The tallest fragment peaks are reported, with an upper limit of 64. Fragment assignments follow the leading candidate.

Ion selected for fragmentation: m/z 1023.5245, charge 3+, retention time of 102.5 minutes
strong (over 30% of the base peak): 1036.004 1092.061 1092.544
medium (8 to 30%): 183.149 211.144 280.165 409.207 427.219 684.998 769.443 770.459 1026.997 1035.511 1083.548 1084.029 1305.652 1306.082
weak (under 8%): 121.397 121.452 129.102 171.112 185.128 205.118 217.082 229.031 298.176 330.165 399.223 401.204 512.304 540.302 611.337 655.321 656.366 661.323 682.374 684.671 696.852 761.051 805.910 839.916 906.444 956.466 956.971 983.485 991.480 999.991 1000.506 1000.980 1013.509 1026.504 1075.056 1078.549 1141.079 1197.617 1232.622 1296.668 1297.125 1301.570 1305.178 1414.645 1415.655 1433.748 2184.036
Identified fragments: y2 (205.12), b6 (656.37), b7 (769.44), b17^2+ (956.47), b18^2+ (999.99), b19^2+ (1035.51), b20^2+ (1092.06), b24^2+ (1305.18), y20-17^2+ (1036.00), b15-18^2+ (839.92), b18-17^2+ (991.48), b19-18^2+ (1026.50), b19-17^2+ (1027.00), b20-17^2+ (1083.55), b24-17^2+ (1296.67), internal-PIS-18 (280.17), internal-PIS (298.18), internal-SEIA (401.20), internal-PISE (427.22), b17^2+ iso1 (956.97)
Call: KEVEAVIPDHC(cam)IFASNTSALPISEIAAVS - highly likely
Mods: carbamidomethylation on C11
Molecular formula: C135H218N34O45S
Cleavages seen: 8 of 28
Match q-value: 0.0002
Protein match: Trifunctional enzyme subunit alpha, mitochondrial (HADHA, P40939)
Taxon: Homo sapiens
Precursor neutral mass: 3067.552 Da
Order taken from the database: K1-V6, P8-T17, P21-E24, I25-A27, V28-S29

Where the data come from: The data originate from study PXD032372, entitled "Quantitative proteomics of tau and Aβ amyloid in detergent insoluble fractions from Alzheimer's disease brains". The specimen is from Homo sapiens. The sample: material: frontal cortex; clinical group: Alzheimer's disease. The proteins had been digested by Lys-N. Precursors were fragmented using HCD; instrument: Orbitrap Eclipse.